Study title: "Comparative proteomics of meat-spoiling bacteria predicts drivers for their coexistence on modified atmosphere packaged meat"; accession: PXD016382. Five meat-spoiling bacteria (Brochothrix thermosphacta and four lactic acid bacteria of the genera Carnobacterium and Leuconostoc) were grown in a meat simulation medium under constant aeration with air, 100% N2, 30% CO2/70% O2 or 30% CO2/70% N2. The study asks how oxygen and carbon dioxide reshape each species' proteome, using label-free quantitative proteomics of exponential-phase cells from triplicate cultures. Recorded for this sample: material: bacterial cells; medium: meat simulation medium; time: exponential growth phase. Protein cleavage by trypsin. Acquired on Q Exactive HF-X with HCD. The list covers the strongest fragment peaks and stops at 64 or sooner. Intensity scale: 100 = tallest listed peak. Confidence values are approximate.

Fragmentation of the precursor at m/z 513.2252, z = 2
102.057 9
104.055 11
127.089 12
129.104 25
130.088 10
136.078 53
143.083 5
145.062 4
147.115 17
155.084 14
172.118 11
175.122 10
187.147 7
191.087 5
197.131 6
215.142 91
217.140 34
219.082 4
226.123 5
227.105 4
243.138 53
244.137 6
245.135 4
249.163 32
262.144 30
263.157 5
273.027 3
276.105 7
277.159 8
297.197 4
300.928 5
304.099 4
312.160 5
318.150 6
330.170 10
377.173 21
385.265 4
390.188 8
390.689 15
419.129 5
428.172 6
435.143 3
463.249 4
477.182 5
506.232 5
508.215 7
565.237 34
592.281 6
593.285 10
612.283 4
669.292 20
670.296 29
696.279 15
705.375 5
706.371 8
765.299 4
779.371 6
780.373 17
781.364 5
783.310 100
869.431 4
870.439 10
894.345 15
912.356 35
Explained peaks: 102.057 immonium E, 104.055 immonium M, 129.104 y1-H2O, 130.088 y1-NH3, 147.115 y1, 191.087 SM-CO internal, 215.142 a2, 219.082 SM internal, 243.138 b2, 262.144 y2, 276.105 SMG internal, 304.099 GMD internal, 312.160 b3-H2O, 330.170 b3, 377.173 y3, 419.129 GMDD internal, 435.143 MGMD internal, 508.215 y4, 565.237 y5, 696.279 y6, 765.299 y7-H2O, 783.310 y7, 894.345 y8-H2O, 912.356 y8
Proposed peptides:
1. IESMGMDDK 99%
Molecular formula: C40H68N10O17S2
Precursor mass error: +14.9 ppm
Backbone bonds with an ion: 8 of 8
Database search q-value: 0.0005
Source protein: Transcription termination/antitermination protein NusG (nusG, A0A1D2L4X2)
Location: 26-34
Organism: Brochothrix thermosphacta
Measured neutral mass: 1024.436 Da